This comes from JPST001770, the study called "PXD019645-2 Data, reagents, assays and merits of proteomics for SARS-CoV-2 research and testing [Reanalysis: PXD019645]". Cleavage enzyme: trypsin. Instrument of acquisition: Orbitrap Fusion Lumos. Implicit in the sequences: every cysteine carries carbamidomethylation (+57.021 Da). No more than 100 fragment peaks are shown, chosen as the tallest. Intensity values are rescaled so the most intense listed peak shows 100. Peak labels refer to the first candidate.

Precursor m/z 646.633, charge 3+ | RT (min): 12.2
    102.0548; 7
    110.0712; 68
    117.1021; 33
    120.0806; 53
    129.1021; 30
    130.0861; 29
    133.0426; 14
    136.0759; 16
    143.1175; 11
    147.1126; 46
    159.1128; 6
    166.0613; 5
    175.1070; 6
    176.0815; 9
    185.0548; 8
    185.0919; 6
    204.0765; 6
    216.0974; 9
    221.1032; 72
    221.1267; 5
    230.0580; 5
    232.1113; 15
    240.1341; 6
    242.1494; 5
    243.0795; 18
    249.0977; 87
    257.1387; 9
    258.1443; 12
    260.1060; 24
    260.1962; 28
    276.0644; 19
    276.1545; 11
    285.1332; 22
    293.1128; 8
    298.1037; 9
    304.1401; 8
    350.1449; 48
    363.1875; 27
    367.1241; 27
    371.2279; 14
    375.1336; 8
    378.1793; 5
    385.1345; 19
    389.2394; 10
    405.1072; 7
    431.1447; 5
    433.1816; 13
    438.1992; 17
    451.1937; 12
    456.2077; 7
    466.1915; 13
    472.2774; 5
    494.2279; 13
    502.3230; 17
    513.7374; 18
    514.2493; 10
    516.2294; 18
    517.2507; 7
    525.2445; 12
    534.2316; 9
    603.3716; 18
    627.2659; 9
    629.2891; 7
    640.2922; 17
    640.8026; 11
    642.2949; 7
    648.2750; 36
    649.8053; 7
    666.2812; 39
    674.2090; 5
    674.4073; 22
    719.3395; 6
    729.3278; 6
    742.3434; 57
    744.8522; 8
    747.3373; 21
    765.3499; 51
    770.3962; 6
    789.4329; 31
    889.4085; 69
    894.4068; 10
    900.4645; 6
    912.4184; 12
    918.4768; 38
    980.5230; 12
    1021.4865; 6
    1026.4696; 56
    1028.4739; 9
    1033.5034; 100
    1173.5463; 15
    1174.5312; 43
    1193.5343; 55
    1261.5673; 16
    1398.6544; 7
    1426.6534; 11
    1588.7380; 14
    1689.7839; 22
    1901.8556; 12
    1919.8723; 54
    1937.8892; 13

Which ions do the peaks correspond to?
y(1) at 147.1126, y(2) at 276.1545, y(3) at 363.1875, y(4) at 494.2279, y(6) at 742.3434, y(7) at 889.4085, y(8) at 1026.4696, y(8) 2+ at 513.7374, y(9) at 1173.5463, y(13) at 1588.7380, y(14) at 1689.7839, b(2) at 249.0977, b(3) at 350.1449, b(4) at 451.1937, b(6) at 666.2812, b(7) at 765.3499, b(8) at 912.4184, b(9) 2+ at 525.2445, y(1)-H2O at 129.1021, y(1)-NH3 at 130.0861, y(2)-H2O at 258.1443, b(4)-H2O at 433.1816, b(5)-H2O at 534.2316, b(6)-H2O at 648.2750, b(7)-H2O at 747.3373, b(8)-H2O at 894.4068, b(11)-H2O 2+ at 640.2922, b(12)-H2O at 1426.6534, a(2) at 221.1032, parent at 1937.8892, int TN at 216.0974, int FH-CO at 257.1387, int FH at 285.1332, immonium E at 102.0548, immonium H at 110.0712, immonium F at 120.0806

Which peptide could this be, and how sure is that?
* (pyro)-QHTTTNVFHFTFMSEK 0.99

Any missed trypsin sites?
No missed sites.

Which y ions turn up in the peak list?
y1, y2, y3, y4, y6, y7, y8, y9, y13 and y14.